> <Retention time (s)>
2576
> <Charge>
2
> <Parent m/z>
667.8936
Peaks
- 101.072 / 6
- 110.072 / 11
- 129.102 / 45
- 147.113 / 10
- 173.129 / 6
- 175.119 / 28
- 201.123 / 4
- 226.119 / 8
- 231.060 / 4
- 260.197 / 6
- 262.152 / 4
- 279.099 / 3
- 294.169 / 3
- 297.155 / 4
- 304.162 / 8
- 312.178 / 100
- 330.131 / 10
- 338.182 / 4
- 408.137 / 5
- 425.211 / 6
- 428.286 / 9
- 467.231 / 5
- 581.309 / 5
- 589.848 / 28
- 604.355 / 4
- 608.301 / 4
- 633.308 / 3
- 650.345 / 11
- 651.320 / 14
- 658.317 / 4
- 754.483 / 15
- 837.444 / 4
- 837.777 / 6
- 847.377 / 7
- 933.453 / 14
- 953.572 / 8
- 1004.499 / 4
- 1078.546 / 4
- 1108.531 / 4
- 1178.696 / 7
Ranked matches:
1) (+57.02)-VPQAQPTKPALK | 0.90
Modified residues: carbamidomethylation on the N-terminus | Chemical formula: C60H103N17O17 | Precursor error: +0.6 ppm | Neutral mass: 1333.773 Da | Order taken from the database: P2-Q3, A4-Q5, P6-K8, P9-A10
Fragment annotation: Q immonium 101.072, a1 129.102, y1 147.113, y2 260.197, int. PQA 297.155, int. PQAQ 425.211, y4 428.286, b5 581.309, y11^2 589.848, y7 754.483, y9 953.572, y11 1178.696

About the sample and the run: The sample under study is from Homo sapiens. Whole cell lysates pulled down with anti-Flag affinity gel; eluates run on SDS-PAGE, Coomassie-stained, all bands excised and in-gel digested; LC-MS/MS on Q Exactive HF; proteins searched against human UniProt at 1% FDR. Digested with trypsin. Mass spectrometer Q Exactive HF, fragmentation HCD.